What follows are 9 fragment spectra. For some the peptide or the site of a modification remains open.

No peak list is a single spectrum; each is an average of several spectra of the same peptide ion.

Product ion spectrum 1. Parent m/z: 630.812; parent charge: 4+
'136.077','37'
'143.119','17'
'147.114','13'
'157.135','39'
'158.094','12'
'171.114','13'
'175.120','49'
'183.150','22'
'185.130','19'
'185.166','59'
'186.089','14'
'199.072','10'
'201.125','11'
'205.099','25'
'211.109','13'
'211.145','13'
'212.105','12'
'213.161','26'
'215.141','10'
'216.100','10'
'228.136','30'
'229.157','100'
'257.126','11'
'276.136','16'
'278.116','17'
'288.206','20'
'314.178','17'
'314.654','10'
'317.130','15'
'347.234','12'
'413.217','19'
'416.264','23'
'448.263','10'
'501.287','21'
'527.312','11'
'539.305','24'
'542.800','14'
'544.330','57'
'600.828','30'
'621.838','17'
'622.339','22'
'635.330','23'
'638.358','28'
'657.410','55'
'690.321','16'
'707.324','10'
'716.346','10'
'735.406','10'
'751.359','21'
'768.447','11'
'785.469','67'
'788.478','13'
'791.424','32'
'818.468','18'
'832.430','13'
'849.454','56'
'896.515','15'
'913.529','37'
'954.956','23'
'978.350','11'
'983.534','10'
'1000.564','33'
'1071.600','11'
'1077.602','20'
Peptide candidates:
1. TQPERVQN(deam)AM(ox)YNASQQLQQIR: 60%
2. TQPERVQNAM(ox)YN(deam)ASQQLQQIR: 40%
The peaks do not settle the modification site.
Fragment assignments for the leading candidate: 785.469 y6, 544.330 y4, 657.410 y5, 175.120 y1, 136.077 Imm-Y, 913.529 y7, 1000.564 y8, 416.264 y3, 288.206 y2, 212.105 b2-H2O, 158.094 y1-NH3, 768.447 y6-NH3, 1071.600 y9, 983.534 y8-NH3

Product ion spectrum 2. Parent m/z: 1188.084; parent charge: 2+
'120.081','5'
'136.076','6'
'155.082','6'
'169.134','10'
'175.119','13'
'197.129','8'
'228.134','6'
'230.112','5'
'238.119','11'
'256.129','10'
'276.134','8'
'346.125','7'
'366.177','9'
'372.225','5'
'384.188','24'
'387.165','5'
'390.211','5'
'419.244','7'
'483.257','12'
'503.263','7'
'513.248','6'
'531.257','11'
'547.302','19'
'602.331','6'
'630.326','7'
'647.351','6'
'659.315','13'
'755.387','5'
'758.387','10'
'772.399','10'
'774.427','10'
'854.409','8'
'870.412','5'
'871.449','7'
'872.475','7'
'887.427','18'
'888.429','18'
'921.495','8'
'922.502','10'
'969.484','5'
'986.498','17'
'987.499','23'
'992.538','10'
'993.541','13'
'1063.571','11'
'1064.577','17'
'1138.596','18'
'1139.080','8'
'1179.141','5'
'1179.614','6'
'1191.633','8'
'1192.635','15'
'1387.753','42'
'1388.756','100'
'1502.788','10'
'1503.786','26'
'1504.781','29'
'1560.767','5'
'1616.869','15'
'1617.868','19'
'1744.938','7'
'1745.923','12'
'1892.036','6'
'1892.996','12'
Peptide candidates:
1. TEDVSAVIDYLTTLSYVDNTR: 90%
Elemental formula: C103H163N25O39
Bond coverage: 6 of 20
Fragment assignments: 1504.781 b14-H2O isotope, 1503.786 b14-H2O, 175.119 y1, 922.502 y16++, 854.409 y7, 346.125 b3, 136.076 Imm-Y, 390.211 y3, 1560.767 y13

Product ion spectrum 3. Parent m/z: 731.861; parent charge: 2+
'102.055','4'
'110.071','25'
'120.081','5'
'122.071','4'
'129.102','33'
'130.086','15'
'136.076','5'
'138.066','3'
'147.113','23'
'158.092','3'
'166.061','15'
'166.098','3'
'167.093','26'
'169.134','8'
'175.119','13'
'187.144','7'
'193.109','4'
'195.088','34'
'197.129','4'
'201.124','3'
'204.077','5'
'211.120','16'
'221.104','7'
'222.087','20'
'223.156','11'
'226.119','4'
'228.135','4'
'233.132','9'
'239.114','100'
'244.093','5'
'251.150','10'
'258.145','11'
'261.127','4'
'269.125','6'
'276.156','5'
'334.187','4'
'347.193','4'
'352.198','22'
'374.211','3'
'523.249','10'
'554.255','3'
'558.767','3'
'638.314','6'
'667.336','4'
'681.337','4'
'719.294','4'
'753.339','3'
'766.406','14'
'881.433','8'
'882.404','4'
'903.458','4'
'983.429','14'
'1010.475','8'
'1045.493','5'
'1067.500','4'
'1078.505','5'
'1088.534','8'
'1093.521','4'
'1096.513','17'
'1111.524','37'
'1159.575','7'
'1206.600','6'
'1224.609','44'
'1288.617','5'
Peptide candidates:
1. THLTEDVINAAEK with a sodium ion in place of a proton (+21.982 Da); the site is not settled: 99%
Fragment assignments: 239.114 b2, 1224.609 y11, 1111.524 y10, 129.102 y1-H2O, 110.071 Imm-H, 147.113 y1, 352.198 b3, 211.120 a2, 130.086 y1-NH3, 766.406 y7, 223.156 HL-CO internal, 251.150 HL internal, 1010.475 y9, 881.433 y8, 221.104 b2-H2O, 1206.600 y11-H2O, 334.187 b3-H2O, 102.055 Imm-E, 681.337 y12++, 1093.521 y10-H2O, 228.135 IN internal, 667.336 y6, 554.255 y5

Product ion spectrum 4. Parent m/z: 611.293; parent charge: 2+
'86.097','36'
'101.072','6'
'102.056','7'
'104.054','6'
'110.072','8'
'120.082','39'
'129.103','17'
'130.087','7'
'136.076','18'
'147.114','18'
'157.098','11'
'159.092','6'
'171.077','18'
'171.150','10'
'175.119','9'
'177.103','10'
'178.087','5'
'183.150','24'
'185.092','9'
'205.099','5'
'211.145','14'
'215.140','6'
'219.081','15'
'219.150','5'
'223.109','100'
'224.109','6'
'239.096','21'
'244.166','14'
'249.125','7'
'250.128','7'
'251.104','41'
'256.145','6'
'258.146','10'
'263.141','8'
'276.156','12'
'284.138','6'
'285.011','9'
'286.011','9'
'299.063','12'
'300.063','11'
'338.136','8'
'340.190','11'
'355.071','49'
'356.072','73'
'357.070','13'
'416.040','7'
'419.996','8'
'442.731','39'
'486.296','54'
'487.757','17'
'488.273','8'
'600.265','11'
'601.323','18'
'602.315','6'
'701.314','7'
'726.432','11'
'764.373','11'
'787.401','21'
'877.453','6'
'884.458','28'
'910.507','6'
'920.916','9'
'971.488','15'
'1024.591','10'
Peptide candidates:
1. SYSPWDPIEK: 99%
Elemental formula: C57H80N12O18
Bond coverage: 7 of 9
Fragment assignments: 223.109 a2, 486.296 y4, 251.104 b2, 442.731 y7++, 86.097 Imm-L/I, 884.458 y7, 183.150 PI-CO internal, 787.401 y6, 136.076 Imm-Y, 601.323 y5, 147.114 y1, 129.103 y1-H2O, 971.488 y8, 211.145 PI internal, 276.156 y2, 157.098 SP-CO internal, 340.190 PIE internal, 258.146 y2-H2O, 185.092 SP internal, 338.136 b3, 130.087 y1-NH3, 102.056 Imm-E, 159.092 Imm-W, 224.109 a2 isotope, 256.145 PW-CO internal, 284.138 PW internal

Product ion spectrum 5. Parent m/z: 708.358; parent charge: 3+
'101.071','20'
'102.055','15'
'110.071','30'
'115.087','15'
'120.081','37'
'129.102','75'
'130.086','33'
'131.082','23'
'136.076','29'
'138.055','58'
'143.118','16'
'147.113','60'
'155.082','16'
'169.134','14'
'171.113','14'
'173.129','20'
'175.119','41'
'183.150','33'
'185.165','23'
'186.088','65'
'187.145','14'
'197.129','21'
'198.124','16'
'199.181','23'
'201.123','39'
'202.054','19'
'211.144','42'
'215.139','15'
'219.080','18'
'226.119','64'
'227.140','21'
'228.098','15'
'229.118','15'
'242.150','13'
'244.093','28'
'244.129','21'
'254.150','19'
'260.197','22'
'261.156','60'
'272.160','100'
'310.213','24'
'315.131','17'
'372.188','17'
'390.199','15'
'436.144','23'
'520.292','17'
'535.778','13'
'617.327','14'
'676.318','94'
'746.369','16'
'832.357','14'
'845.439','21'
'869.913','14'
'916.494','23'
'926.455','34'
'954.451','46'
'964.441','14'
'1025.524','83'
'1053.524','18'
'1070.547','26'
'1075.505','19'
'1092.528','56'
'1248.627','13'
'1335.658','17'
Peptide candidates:
1. TGLLSSSAASGVPQVENLENK + a sodium ion in place of a proton (+21.982 Da) (site open): 90%
Fragment assignments: 272.160 b3, 129.102 y1-H2O, 261.156 y2, 147.113 y1, 1092.528 y9, 926.455 y18++, 130.086 y1-NH3, 131.082 y2++, 244.129 y2-NH3, 101.071 Imm-Q, 1075.505 y9-NH3, 254.150 b3-H2O, 1335.658 y12, 372.188 y3-H2O, 102.055 Imm-E, 390.199 y3, 617.327 y5, 869.913 y17++, 1248.627 y11

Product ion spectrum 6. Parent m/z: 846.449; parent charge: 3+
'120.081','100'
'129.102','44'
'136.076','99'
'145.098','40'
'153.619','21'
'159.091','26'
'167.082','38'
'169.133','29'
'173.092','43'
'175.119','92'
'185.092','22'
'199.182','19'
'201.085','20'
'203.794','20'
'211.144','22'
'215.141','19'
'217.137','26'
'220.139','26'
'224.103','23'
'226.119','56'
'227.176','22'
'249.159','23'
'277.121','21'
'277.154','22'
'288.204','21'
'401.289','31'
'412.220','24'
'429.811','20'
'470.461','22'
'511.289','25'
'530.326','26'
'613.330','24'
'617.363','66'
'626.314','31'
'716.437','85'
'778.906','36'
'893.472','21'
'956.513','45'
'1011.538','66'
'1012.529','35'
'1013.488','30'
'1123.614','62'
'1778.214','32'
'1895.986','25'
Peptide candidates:
1. TAIDPQSVVYGPSVIYMVSELIR: 90%
Elemental formula: C115H185N27O35S
Bond coverage: 9 of 22
Fragment assignments: 136.076 Imm-Y, 175.119 y1, 716.437 y6, 1011.538 y18-H2O++, 617.363 y5, 1123.614 y9, 226.119 PQ internal, 956.513 y17++, 173.092 b2, 145.098 a2, 167.082 PS-H2O internal, 626.314 b6, 401.289 y3, 530.326 y4, 511.289 PQSVV internal, 412.220 PQSV internal, 249.159 IY-CO internal, 227.176 LI internal, 185.092 PS internal, 277.154 IY internal, 893.472 b9-H2O, 288.204 y2, 199.182 LI-CO internal

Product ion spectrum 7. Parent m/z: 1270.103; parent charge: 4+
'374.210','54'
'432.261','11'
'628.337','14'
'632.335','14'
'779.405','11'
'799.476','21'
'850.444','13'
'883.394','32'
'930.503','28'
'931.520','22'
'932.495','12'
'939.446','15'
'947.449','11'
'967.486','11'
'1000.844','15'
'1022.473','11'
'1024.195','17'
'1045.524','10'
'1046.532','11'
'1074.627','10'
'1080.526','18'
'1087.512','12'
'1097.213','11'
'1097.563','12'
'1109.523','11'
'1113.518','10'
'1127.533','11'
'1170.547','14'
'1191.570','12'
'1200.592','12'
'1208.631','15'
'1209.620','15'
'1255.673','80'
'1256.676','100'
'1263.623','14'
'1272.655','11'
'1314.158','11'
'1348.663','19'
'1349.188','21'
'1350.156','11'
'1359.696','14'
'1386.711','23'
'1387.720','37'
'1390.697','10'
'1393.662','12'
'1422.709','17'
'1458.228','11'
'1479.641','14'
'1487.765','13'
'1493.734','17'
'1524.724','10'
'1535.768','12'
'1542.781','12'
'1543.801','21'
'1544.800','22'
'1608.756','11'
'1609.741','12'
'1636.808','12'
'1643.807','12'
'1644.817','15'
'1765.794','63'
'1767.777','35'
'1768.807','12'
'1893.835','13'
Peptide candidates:
1. TTHQETLQTSPDAILNC(cam)MTTIIIN(deam)PELFGAPDC(cam)NAQTEAFAEWVK: 45%
2. TTHQETLQTSPDAILN(deam)C(cam)MTTIIINPELFGAPDC(cam)NAQTEAFAEWVK: 45%
The peaks do not settle the modification site.
Fragment assignments for the leading candidate: 1765.794 y15, 883.394 y15++, 1080.526 y9, 939.446 b8, 632.335 y5, 1170.547 b21-NH3++, 1893.835 y17, 850.444 y7, 1393.662 y12, 1636.808 b15, 1768.807 y31-H2O++, 1191.570 y10-NH3, 1127.533 b10, 1022.473 b9-H2O, 779.405 y6, 1109.523 b10-H2O, 432.261 y3, 1113.518 b20-H2O++

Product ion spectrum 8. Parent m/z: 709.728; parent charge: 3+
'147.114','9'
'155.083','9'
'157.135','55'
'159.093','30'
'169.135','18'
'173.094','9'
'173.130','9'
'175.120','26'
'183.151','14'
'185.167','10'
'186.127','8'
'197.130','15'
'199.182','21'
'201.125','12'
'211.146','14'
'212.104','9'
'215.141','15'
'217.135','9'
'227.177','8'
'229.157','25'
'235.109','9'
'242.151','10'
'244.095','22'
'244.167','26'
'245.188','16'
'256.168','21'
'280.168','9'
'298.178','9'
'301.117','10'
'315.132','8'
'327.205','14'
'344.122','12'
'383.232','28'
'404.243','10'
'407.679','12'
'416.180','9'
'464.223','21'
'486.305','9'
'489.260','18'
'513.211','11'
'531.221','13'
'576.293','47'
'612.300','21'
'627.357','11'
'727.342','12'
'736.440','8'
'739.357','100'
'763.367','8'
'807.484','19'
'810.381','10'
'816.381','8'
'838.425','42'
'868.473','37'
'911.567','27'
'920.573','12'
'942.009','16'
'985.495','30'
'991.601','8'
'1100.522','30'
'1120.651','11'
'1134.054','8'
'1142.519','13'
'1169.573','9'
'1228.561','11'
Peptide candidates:
1. TPKPIAQALAEGKSLDDFLI: 90%
Elemental formula: C97H159N23O30
Bond coverage: 8 of 19
Fragment assignments: 868.473 b17++, 807.484 b8, 942.009 b18++, 245.188 y2, 327.205 b3, 920.573 b9, 1120.651 b11, 404.243 b8++, 736.440 b7, 991.601 b10, 227.177 y2-H2O

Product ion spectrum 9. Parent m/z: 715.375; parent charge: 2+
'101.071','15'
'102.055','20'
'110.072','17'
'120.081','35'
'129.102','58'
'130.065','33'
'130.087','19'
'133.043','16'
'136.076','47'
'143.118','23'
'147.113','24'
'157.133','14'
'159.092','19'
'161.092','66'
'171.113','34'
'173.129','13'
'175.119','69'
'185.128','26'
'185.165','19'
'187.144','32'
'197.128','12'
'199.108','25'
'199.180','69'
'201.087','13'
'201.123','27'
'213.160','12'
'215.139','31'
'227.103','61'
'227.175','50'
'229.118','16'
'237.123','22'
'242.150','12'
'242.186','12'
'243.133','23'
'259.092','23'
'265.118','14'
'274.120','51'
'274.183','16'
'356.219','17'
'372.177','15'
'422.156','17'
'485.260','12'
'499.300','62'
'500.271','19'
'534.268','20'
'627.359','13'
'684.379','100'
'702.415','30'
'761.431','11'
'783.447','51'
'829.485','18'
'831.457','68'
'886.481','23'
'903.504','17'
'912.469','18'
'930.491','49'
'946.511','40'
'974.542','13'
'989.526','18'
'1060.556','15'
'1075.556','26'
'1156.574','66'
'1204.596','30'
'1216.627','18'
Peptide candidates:
1. TPEQAAAVKPFDR: 90%
2. LKIEEESTPEIAA: 5%
Different peptides fit this precursor.
Elemental formula: C63H100N18O20
Bond coverage: 6 of 12
Fragment assignments for the leading candidate: 175.119 y1, 120.081 Imm-F, 171.113 a2, 199.108 b2, 886.481 y8-NH3, 534.268 y4, 102.055 Imm-E, 903.504 y8, 101.071 Imm-Q, 974.542 y9, 761.431 y6

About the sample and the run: The material is from Escherichia coli. Which fragmentation method? HCD.